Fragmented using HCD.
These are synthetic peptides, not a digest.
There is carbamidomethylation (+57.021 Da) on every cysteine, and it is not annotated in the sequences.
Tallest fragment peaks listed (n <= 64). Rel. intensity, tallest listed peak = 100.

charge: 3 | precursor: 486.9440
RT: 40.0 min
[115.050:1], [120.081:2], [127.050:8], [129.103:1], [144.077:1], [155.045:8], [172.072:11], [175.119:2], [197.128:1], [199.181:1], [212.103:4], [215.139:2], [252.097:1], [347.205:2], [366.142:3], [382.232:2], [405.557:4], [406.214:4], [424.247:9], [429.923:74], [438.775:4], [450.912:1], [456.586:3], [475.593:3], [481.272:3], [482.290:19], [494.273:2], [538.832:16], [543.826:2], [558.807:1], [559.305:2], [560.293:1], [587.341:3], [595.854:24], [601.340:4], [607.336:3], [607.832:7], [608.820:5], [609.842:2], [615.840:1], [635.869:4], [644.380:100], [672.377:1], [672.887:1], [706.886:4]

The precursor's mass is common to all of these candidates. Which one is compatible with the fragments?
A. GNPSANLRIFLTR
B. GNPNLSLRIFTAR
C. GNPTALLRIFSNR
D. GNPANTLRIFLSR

Answer: B, GNPNLSLRIFTAR. The counts of b and y ions that match are 4 for A, 11 for B, 4 for C and 4 for D.

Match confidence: 0.99
Interpreted peaks: 175.12 [y1]; 347.21 [y3]; 494.27 [y4]; 382.23 [y6^2]; 438.78 [y7^2]; 482.29 [y8^2]; 538.83 [y9^2]; 595.85 [y10^2]; 644.38 [y11^2]; 429.92 [y11^3]; 172.07 [b2]; 607.34 [b11^2]; 587.34 [y10-NH3^2]; 635.87 [y11-NH3^2]; 155.05 [b2-NH3]; 252.10 [b3-NH3]; 366.14 [b4-NH3]; 144.08 [a2]; 481.27 [p-NH3^3]; 212.10 [int. NP]; 120.08 [F immonium]